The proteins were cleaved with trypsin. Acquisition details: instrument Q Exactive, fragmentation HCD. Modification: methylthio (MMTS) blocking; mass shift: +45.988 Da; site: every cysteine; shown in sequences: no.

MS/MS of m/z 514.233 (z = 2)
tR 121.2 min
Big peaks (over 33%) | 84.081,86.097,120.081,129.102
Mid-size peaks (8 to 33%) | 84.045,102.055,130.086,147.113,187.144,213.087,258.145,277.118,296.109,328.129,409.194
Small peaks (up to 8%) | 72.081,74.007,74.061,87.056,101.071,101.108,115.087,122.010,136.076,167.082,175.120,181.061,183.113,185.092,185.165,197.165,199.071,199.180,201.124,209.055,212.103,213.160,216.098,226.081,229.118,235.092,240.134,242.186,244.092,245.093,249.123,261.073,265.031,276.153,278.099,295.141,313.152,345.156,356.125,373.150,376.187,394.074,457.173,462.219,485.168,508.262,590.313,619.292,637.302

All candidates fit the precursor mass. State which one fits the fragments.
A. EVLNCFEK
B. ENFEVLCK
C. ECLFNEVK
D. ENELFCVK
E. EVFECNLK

B (ENFEVLCK).

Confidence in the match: 99%
Peak labels: {"72.081": "immonium V", "84.045": "immonium E-H2O", "84.081": "immonium K-NH3", "86.097": "immonium L/I", "87.056": "immonium N", "101.108": "immonium K", "102.055": "a1", "120.081": "immonium F", "129.102": "y1-H2O", "130.086": "y1-NH3", "147.113": "y1", "216.098": "a2", "226.081": "b2-H2O", "244.092": "b2", "278.099": "y2-H2O", "296.109": "y2", "373.150": "b3-H2O", "376.187": "internal FEV", "409.194": "y3", "508.262": "y4", "619.292": "y5-H2O", "637.302": "y5"}